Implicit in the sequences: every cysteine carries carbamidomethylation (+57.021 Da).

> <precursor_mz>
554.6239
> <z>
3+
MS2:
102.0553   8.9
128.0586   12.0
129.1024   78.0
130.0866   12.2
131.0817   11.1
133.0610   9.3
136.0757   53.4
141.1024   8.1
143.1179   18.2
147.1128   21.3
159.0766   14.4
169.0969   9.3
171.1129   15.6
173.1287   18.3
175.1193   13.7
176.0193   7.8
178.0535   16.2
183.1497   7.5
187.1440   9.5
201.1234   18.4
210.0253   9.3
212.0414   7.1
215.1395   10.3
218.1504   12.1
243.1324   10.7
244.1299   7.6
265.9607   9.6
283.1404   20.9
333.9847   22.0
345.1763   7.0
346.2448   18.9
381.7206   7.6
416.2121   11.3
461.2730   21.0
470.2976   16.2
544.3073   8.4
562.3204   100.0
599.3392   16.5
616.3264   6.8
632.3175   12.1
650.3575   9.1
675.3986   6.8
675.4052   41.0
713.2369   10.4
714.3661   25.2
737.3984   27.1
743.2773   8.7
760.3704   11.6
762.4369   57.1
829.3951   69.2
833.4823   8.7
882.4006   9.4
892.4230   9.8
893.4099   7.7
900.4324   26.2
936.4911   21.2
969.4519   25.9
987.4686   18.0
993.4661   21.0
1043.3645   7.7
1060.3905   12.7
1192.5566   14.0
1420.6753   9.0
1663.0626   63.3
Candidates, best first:
1) KLEVEDDASLTDKAK | 0.99
Mods: none
Calculated mass: 1660.8519 Da
Explained intensity: 58%
Bond coverage: 12 of 14
Precursor neutral mass: 1660.850 Da
Annotation: 147.1128 y1; 218.1504 y2; 346.2448 y3; 461.2730 y4; 562.3204 y5; 675.4052 y6; 762.4369 y7; 381.7206 y7^2; 833.4823 y8; 1420.6753 y13; 470.2976 b4; 599.3392 b5; 714.3661 b6; 829.3951 b7; 900.4324 b8; 987.4686 b9; 129.1024 y1-H2O; 130.0866 y1-NH3; 201.1234 y2-NH3; 544.3073 y5-H2O; 969.4519 b9-H2O; 131.0817 int(AS-CO); 159.0766 int(AS); 187.1440 int(LT-CO); 215.1395 int(LT); 243.1324 int(LE); 244.1299 int(DK); 345.1763 int(TDK); 416.2121 int(TDKA); 102.0553 imm E

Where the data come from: Digest: trypsin. The peak lists were processed by MaxQuant, which moves fragments of known charge to their 1+ m/z.